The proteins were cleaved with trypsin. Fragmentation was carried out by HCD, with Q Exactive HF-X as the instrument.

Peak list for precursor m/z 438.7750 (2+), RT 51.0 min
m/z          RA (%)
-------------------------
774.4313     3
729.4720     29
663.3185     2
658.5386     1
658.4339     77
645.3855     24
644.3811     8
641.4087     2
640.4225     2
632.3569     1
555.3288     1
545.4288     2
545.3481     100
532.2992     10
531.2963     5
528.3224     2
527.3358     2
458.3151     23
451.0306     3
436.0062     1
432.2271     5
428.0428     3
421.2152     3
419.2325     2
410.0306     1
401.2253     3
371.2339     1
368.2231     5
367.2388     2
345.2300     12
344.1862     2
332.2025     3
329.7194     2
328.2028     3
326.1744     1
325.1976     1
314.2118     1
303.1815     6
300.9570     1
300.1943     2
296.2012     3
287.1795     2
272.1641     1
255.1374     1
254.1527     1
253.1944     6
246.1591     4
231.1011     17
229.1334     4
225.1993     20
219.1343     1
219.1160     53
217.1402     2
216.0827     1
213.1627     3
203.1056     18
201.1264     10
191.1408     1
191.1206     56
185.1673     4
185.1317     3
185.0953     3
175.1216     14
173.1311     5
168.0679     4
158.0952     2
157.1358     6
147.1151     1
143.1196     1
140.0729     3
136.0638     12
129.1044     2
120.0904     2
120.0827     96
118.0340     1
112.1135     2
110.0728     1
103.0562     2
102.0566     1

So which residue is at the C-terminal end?
Arginine (R).

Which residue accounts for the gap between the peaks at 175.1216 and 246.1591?
The residue mass of alanine (A) is 71.0371, which matches the gap of 71.0375.

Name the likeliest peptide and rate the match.
FAISLVAR
Chance of being right: 0.99
Also possible: none close

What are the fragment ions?
175.12 = y1; 246.16 = y2; 345.23 = y3; 458.32 = y4; 545.35 = y5; 658.43 = y6; 329.72 = y6^2; 729.47 = y7; 219.12 = b2; 332.20 = b3; 419.23 = b4; 158.10 = y1-NH3; 229.13 = y2-NH3; 328.20 = y3-NH3; 527.34 = y5-H2O; 528.32 = y5-NH3; 640.42 = y6-H2O; 641.41 = y6-NH3; 401.23 = b4-H2O; 191.12 = a2; 157.14 = int. AI-CO; 173.13 = int. IS-CO; 185.13 = int. AI; 185.17 = int. LV-CO; 201.13 = int. IS; 213.16 = int. LV; 254.15 = int. AIS-H2O; 272.16 = int. AIS; 296.20 = int. ISL-H2O; 300.19 = int. SLV; 314.21 = int. ISL; 371.23 = int. SLVA; 120.08 = immonium F